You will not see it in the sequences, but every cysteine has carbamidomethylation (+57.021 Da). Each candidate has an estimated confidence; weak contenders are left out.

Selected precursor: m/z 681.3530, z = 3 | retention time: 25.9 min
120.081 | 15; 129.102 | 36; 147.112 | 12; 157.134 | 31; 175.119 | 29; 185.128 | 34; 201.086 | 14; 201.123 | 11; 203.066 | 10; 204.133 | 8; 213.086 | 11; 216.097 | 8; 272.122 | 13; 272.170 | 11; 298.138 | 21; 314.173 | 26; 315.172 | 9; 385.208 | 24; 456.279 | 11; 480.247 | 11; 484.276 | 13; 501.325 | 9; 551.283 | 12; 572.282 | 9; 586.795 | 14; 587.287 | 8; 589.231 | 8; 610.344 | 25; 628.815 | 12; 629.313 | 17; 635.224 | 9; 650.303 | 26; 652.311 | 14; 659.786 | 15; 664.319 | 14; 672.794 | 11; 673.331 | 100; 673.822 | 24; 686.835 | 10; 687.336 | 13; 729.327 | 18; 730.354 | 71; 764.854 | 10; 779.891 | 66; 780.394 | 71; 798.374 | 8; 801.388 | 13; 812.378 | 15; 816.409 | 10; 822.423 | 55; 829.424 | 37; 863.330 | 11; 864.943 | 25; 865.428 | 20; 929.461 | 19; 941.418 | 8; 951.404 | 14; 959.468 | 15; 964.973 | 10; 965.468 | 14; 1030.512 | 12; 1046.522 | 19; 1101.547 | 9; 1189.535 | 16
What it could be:
* LAEAVVSAEAAAHPDHGALGR	confident, 99%
Modified residues: none
Molecular formula: C87H140N28O29
Calculated mass: 2041.0341 Da
Bonds covered: 14 of 20
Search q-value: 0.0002
Observed mass: 2041.037 Da
Annotation: y1 = 175.119; y6 = 610.344; y8 = 822.423; y9 = 959.468; y9^2+ = 480.247; y10 = 1030.512; y11 = 1101.547; y11^2+ = 551.283; y12^2+ = 586.795; y14^2+ = 686.835; y15^2+ = 730.354; y16^2+ = 779.891; y17^2+ = 829.424; y18^2+ = 864.943; y19^2+ = 929.461; y20^2+ = 964.973; b2 = 185.128; b3 = 314.173; b4 = 385.208; b5 = 484.276; a2 = 157.134; a5 = 456.279; internal AE = 201.086; internal PD = 213.086; internal AEA = 272.122; y14^2+ iso1 = 687.336; y16^2+ iso1 = 780.394; y20^2+ iso1 = 965.468

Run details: The protease used was trypsin. The instrument was LTQ Orbitrap Elite, and the fragmentation method was HCD.